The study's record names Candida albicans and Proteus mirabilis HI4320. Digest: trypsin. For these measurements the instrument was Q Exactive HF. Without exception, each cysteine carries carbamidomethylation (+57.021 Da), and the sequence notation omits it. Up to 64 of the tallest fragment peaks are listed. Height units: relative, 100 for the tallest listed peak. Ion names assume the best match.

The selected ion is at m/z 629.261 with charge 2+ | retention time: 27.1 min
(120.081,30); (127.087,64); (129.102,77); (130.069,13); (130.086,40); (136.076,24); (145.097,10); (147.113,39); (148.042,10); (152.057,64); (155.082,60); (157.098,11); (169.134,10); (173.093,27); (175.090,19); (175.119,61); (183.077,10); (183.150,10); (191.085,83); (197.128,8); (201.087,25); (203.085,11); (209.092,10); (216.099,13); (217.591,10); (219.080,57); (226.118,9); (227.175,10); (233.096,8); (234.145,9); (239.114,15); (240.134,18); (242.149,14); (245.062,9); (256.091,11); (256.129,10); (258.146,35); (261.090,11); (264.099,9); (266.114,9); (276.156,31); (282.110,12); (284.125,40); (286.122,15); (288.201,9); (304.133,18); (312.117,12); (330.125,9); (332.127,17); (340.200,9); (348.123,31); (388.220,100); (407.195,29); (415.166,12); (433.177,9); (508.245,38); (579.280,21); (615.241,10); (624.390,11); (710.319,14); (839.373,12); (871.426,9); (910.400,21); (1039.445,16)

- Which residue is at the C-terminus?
  It is lysine (K).

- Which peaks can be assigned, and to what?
  191.085	a2+
129.102	y1-H2O+
155.082	b2-CH4SO+
219.080	b2+
130.086	y1-NH3+
284.125	b3-CH4SO+
147.113	y1+
508.245	y4+
258.146	y2-H2O+
276.156	y2+
348.123	b3+
407.195	y3+
910.400	y8+
579.280	y5+
304.133	int MAT
332.127	int AEM
1039.445	y9+
286.122	int MAT-H2O
710.319	y6+
615.241	b6-CH4SO+
433.177	int EMAT

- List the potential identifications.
  #1 M[Oxidation]AEAEMATMEK: very high, 99%

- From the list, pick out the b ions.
  b2 and b3.

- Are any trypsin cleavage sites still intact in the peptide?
  There are none.

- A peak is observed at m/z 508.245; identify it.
  The ion y4+ gives the peak at m/z 508.245; it corresponds to the last 4 residues (TMEK), charge 1+.